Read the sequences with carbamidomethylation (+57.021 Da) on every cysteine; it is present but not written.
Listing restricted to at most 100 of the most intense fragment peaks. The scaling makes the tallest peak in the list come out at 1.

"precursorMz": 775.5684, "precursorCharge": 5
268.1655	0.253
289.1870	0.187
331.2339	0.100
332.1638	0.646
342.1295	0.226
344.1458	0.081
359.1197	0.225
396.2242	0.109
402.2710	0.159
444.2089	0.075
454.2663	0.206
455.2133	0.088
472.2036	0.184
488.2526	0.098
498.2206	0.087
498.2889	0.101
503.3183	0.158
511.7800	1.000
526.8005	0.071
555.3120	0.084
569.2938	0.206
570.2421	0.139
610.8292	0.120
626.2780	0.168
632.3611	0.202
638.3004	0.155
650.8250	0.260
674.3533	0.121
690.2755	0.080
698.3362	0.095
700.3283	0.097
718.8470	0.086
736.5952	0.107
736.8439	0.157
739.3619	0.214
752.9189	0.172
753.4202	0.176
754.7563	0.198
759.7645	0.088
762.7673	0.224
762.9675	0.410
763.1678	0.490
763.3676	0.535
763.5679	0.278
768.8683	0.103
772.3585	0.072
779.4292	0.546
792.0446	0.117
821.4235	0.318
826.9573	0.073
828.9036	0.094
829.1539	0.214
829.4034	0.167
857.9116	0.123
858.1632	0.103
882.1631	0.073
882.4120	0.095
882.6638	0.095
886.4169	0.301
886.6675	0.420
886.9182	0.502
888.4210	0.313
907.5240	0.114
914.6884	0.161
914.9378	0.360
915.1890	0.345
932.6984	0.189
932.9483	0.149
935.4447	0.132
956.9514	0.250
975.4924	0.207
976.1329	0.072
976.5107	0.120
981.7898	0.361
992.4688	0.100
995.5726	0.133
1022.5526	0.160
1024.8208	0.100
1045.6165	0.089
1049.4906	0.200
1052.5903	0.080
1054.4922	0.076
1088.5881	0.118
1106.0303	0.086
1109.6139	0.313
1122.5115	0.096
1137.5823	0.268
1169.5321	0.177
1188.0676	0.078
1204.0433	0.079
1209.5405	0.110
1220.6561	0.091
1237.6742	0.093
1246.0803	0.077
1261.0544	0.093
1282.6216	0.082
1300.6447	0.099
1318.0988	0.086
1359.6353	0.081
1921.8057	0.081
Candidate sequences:
* M(ox)AIDDAGIKPEDIDYINAHGTSTEYN(deam)DKFETAAIK 0.99
Mods: oxidation on M1 and deamidation on N26
Monoisotopic mass: 3872.7938 Da
Share of listed intensity explained: 50%
Bonds covered: 18 of 34
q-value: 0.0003
Source protein: 3-oxoacyl-[acyl-carrier-protein] synthase 2 (Cthe_0932, A3DDY7)
Position in protein: 284-318
Protein's organism: Acetivibrio thermocellus
Peak assignments: 511.78 = y9^2; 332.16 = b3; 779.43 = y7; 763.37 = prec-CH4SO^5 iso3; 763.17 = prec-CH4SO^5 iso2; 762.97 = prec-CH4SO^5 iso1; 981.79 = y26^3; 888.42 = y16^2; 1137.58 = y10; 650.83 = y11^2; 268.17 = b3-CH4SO; 956.95 = y17^2; 342.13 = PED internal; 359.12 = DDAG internal; 762.77 = prec-CH4SO^5; 739.36 = b8-CH4SO; 569.29 = y10^2; 454.27 = y8^2; 632.36 = y6; 1049.49 = y19^2; 626.28 = b7-CH4SO; 1022.55 = y9; 402.27 = y4; 503.32 = y5; 638.30 = y17^3; 570.24 = PEDID internal; 792.04 = y21^3; 907.52 = y8; 992.47 = y18^2; 331.23 = y3; 1300.64 = y11; 700.33 = b19^3; 455.21 = PEDI internal; 498.22 = b5-CH4SO; 1106.03 = y20^2; 1282.62 = y11-H2O; 344.15 = IDD internal; 690.28 = b7

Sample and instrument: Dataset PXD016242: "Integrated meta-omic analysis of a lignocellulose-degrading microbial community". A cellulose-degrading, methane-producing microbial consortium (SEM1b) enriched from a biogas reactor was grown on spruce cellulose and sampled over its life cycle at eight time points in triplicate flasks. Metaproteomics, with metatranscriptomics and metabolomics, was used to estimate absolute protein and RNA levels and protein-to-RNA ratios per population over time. Conditions of this sample: organism: SEM1b microbial consortium (Ruminiclostridium thermocellum, Coprothermobacter proteolyticus, Methanothermobacter thermautotrophicus and others); material: cells from culture; medium: spruce cellulose medium; time: 23 h. Digested with trypsin. Tandem mass spectra were obtained on Q Exactive by means of HCD fragmentation.